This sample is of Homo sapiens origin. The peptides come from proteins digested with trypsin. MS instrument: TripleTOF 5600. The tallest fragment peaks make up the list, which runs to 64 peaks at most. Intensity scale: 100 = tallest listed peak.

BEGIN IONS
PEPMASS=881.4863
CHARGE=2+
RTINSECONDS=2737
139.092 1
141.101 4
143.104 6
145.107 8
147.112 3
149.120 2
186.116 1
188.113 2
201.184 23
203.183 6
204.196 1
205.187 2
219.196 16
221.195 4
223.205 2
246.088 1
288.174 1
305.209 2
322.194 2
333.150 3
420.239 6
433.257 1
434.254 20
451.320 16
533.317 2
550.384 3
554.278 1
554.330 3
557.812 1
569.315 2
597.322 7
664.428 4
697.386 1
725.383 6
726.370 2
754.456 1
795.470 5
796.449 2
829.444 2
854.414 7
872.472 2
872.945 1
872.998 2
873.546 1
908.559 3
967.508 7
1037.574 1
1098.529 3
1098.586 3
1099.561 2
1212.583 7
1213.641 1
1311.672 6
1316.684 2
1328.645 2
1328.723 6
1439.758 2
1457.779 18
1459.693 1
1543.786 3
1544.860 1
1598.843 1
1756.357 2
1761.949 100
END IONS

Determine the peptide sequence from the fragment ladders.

The precursor m/z of 881.4863 at charge 2+ translates to a neutral mass of 1760.958 Da.

y fragments, read from the C-terminus, starting with one water and one proton (19.018):
y1 451.320: +432.302 = K(+304.21)
y2 550.384: +99.064 = V
y3 664.428: +114.044 = N
y4 795.470: +131.042 = M
y5 908.559: +113.089 = L/I
y ion 1328.723: +420.164 = a stretch that the mass alone does not identify
Remainder from the last y ion to MH+: 433.24 = E with the terminal +304.21

Starting from a proton (1.007), the b series reads from the N-terminus:
b1 434.254: +433.247 = E with the terminal +304.21
b2 597.322: +163.068 = Y
b3 725.383: +128.061 = Q
b4 854.414: +129.031 = E
b5 967.508: +113.094 = L/I
b6 1098.529: +131.021 = M
b7 1212.583: +114.054 = N
Taking water and the last b ion from MH+ leaves 531.37 = a gap consistent with K(+304.21) + V

The peptide comes out as (+304.21)-EYQELMNVK(+304.21), calculated mass 1760.959 Da. Note that the steps do not separate L from I.

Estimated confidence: 99%
Annotation: y_1 (451.32), y_2 (550.38), y_3 (664.43), y_4 (795.47), y_5 (908.56), y_8 (1328.72), b_1 (434.25), b_2 (597.32), b_3 (725.38), b_4 (854.41), b_5 (967.51), b_6 (1098.53), b_7 (1212.58), b_8 (1311.67), a_2 (569.32), a_3 (697.39), precursor-H2O++ (872.47)